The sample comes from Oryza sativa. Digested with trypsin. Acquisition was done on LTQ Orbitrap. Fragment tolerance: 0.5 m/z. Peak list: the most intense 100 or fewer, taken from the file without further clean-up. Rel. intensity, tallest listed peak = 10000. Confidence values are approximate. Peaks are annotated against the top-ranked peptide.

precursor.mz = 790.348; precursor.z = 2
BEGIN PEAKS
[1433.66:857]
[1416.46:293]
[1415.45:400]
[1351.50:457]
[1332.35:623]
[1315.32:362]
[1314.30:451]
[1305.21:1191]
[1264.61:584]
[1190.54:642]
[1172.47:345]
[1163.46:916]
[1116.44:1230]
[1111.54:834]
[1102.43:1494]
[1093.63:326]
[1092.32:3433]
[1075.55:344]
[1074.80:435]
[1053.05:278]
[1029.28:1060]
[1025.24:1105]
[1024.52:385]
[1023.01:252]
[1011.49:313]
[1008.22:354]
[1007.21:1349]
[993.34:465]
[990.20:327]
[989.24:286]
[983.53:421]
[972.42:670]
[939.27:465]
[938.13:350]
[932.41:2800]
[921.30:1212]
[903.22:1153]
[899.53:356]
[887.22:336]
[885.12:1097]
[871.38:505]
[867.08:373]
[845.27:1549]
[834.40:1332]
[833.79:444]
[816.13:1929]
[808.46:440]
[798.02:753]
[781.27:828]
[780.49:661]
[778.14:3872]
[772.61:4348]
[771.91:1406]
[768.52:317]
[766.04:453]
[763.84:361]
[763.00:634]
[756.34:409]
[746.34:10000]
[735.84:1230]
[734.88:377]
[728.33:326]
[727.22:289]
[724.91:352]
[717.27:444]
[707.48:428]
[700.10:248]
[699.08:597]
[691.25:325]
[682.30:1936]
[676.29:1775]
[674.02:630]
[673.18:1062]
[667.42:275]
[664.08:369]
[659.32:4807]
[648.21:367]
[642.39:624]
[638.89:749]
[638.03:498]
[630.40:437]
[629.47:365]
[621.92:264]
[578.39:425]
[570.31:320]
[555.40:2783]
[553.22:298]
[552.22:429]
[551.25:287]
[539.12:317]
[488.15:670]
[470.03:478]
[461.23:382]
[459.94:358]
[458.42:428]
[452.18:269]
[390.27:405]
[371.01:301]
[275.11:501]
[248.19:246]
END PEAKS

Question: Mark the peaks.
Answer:
| m/z | ion |
|---|---|
| 555.40 | y5 |
| 682.30 | y13^2 |
| 1007.21 | b10-H2O |
| 1116.44 | y11 |
| 921.30 | b9-NH3 |
| 1025.24 | b10 |
| 673.18 | y13-H2O^2 |
| 1029.28 | y10 |
| 1433.66 | b14 |
| 781.27 | p-H2O^2 |
| 972.42 | y9 |
| 642.39 | y6 |
| 1332.35 | b13 |
| 871.38 | y8 |
| 756.34 | y7 |
| 1415.45 | b14-H2O |
| 938.13 | b9 |
| 691.25 | b7-H2O |
| 1011.49 | y10-H2O |
| 551.25 | b5 |
| 248.19 | y2 |

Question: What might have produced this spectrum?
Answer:
* SESC(cam)SGTDNSPPLTK - very high, 99%